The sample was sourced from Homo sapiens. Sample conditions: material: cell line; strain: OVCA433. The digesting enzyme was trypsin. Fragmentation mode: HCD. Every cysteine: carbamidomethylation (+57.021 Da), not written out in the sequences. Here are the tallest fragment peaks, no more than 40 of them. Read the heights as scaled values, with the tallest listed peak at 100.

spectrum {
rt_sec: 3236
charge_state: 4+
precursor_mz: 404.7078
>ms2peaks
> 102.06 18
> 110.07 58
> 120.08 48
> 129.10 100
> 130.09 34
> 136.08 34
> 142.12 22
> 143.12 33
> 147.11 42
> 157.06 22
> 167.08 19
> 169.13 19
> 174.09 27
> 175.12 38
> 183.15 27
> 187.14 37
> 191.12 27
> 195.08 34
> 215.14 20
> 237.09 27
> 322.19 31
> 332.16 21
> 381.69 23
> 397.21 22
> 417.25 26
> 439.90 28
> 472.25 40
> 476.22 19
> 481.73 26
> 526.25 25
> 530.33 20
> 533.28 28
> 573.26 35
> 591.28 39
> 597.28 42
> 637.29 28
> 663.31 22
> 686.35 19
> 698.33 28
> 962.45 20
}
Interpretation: NSPLNKAEVHESYK (very high)
Modified residues: none; Molecular formula: C70H110N20O24; Error: +1.2 ppm; Intensity explained: 44%; Source protein: Peroxisomal acyl-coenzyme A oxidase 1 (ACOX1, Q15067); Protein's organism: Homo sapiens; Precursor neutral mass: 1614.802 Da; Stretches of unproven order: N1-S2, L4-K6, A7-E8, S12-Y13
Labelled peaks: 102.06 -> immonium E, 110.07 -> immonium H, 129.10 -> y1-H2O, 130.09 -> y1-NH3, 136.08 -> immonium Y, 147.11 -> y1, 174.09 -> a2, 332.16 -> y5^2, 381.69 -> y6^2, 397.21 -> y3, 439.90 -> y11^3, 472.25 -> y12^3, 481.73 -> y8^2, 526.25 -> y4, 663.31 -> y5, 962.45 -> y8